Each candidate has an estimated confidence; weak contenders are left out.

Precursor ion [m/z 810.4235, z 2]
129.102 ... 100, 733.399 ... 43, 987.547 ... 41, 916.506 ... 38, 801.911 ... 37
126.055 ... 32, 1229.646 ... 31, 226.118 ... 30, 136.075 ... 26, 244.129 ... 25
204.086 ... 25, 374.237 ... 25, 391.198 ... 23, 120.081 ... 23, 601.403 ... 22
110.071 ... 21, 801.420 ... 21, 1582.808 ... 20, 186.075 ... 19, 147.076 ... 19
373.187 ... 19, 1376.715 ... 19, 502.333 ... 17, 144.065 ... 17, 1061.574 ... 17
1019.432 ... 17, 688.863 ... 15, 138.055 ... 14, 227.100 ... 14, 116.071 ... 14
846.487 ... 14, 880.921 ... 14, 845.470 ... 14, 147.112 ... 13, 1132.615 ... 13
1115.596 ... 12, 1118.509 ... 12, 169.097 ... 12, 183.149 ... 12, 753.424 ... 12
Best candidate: DKFNQAAEDVKNLK
Conf.: 99%
Other contenders: none close
PTMs: none; Calculated mass: 1618.8315 Da; Error: +0.6 ppm; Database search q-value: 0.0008
Annotated peaks: [(120.08, "immonium F"), (129.10, "y1-H2O"), (147.11, "y1"), (226.12, "b2-H2O"), (227.10, "b2-NH3"), (244.13, "b2"), (373.19, "b3-H2O"), (374.24, "y3"), (391.20, "b3"), (502.33, "y4"), (601.40, "y5"), (688.86, "y12^2"), (801.42, "precursor-H2O^2"), (801.91, "precursor-NH3^2"), (845.47, "y7"), (916.51, "y8"), (987.55, "y9"), (1019.43, "b9"), (1115.60, "y10"), (1118.51, "b10"), (1229.65, "y11"), (1376.72, "y12")]

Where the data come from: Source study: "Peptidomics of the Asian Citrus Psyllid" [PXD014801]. Sample species: Diaphorina citri. No protease was added before measurement. Acquired on Orbitrap Fusion Lumos.